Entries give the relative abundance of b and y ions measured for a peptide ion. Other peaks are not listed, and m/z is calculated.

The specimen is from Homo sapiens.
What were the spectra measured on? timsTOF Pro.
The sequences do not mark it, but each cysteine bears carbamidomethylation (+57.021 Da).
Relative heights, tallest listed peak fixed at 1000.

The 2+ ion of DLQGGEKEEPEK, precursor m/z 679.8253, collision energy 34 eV
229.118 Th, 1000 <b2>
276.155 Th, 311 <y2>
357.177 Th, 216 <b3>
373.208 Th, 419 <y3>
414.198 Th, 431 <b4>
502.251 Th, 281 <y4>
600.262 Th, 515 <b6>
631.293 Th, 323 <y5>
759.388 Th, 323 <y6>
857.400 Th, 234 <b8>
888.431 Th, 60 <y7>
945.452 Th, 467 <y8>
986.443 Th, 240 <b9>
1002.474 Th, 431 <y9>
1083.495 Th, 156 <b10>
1130.532 Th, 258 <y10>
1212.538 Th, 210 <b11>

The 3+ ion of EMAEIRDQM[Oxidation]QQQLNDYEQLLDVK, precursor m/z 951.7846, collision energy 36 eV
361.208 Th, 377 <y3>
461.170 Th, 410 <b4>
474.292 Th, 615 <y4>
504.274 Th, 303 <y8^2+>
587.376 Th, 336 <y5>
624.771 Th, 623 <b10^2+>
688.800 Th, 229 <b11^2+>
715.435 Th, 1000 <y6>
730.355 Th, 402 <b6>
752.830 Th, 582 <b12^2+>
803.410 Th, 517 <y13^2+>
809.372 Th, 549 <b13^2+>
844.477 Th, 98 <y7>
867.439 Th, 418 <y14^2+>
1007.541 Th, 336 <y8>
1069.959 Th, 353 <b17^2+>
1120.476 Th, 295 <b9>
1190.531 Th, 533 <b19^2+>
1197.092 Th, 98 <y19^2+>
1236.611 Th, 90 <y10>
1297.132 Th, 180 <y21^2+>
1349.695 Th, 295 <y11>

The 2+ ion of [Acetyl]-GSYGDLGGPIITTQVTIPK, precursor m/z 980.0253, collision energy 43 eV
244.166 Th, 887 <y2>
350.135 Th, 660 <b3>
357.250 Th, 519 <y3>
407.156 Th, 94 <b4>
458.297 Th, 425 <y4>
522.183 Th, 1000 <b5>
557.366 Th, 849 <y5>
635.267 Th, 623 <b6>
685.424 Th, 594 <y6>
692.289 Th, 472 <b7>
749.310 Th, 576 <b8>
786.472 Th, 613 <y7>
846.363 Th, 321 <b9>
887.520 Th, 642 <y8>
959.447 Th, 245 <b10>
1000.604 Th, 377 <y9>
1072.531 Th, 490 <b11>
1173.579 Th, 198 <b12>
1210.741 Th, 198 <y11>
1267.762 Th, 481 <y12>
1274.626 Th, 585 <b13>
1324.783 Th, 104 <y13>
1437.868 Th, 123 <y14>
1501.753 Th, 264 <b15>

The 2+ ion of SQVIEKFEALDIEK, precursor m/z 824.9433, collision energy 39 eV
216.098 Th, 1000 <b2>
276.155 Th, 118 <y2>
315.166 Th, 1000 <b3>
389.239 Th, 118 <y3>
428.250 Th, 977 <b4>
504.266 Th, 565 <y4>
557.293 Th, 729 <b5>
617.350 Th, 577 <y5>
688.388 Th, 118 <y6>
817.430 Th, 341 <y7>
832.456 Th, 577 <b7>
961.499 Th, 282 <b8>
964.499 Th, 670 <y8>
1032.536 Th, 718 <b9>
1092.594 Th, 553 <y9>
1145.620 Th, 459 <b10>
1221.636 Th, 494 <y10>
1260.647 Th, 141 <b11>
1334.720 Th, 247 <y11>
1373.731 Th, 635 <b12>

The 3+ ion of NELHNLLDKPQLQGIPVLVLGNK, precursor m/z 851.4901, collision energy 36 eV
318.177 Th, 485 <y3>
431.261 Th, 525 <y4>
494.236 Th, 703 <b4>
530.330 Th, 485 <y5>
539.288 Th, 960 <b9^2+>
569.353 Th, 446 <y11^2+>
608.279 Th, 544 <b5>
643.414 Th, 396 <y6>
708.386 Th, 673 <b12^2+>
721.363 Th, 356 <b6>
738.451 Th, 842 <y14^2+>
772.415 Th, 594 <b13^2+>
800.926 Th, 1000 <b14^2+>
802.498 Th, 594 <y15^2+>
834.447 Th, 475 <b7>
839.535 Th, 564 <y8>
857.468 Th, 703 <b15^2+>
860.012 Th, 653 <y16^2+>
916.554 Th, 614 <y17^2+>
949.474 Th, 475 <b8>
952.619 Th, 317 <y9>
955.528 Th, 891 <b17^2+>
1009.640 Th, 525 <y10>
1030.117 Th, 861 <y19^2+>
1077.569 Th, 208 <b9>
1098.647 Th, 555 <y20^2+>
1137.699 Th, 604 <y11>
1146.657 Th, 277 <b21^2+>
1155.189 Th, 733 <y21^2+>
1250.783 Th, 99 <y12>

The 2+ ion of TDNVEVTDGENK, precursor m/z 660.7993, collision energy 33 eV
261.156 Th, 454 <y2>
331.125 Th, 313 <b3>
390.198 Th, 151 <y3>
430.193 Th, 551 <b4>
447.220 Th, 449 <y4>
559.236 Th, 422 <b5>
562.247 Th, 481 <y5>
658.304 Th, 141 <b6>
663.294 Th, 865 <y6>
759.352 Th, 400 <b7>
762.363 Th, 573 <y7>
874.379 Th, 378 <b8>
891.405 Th, 1000 <y8>
990.474 Th, 411 <y9>
1104.517 Th, 373 <y10>
1174.486 Th, 124 <b11>

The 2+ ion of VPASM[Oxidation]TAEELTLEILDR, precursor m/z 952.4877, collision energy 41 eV
268.166 Th, 727 <b3>
516.314 Th, 1000 <y4>
603.281 Th, 894 <b6>
645.357 Th, 636 <y5>
758.441 Th, 167 <y6>
972.572 Th, 333 <y8>
1301.695 Th, 348 <y11>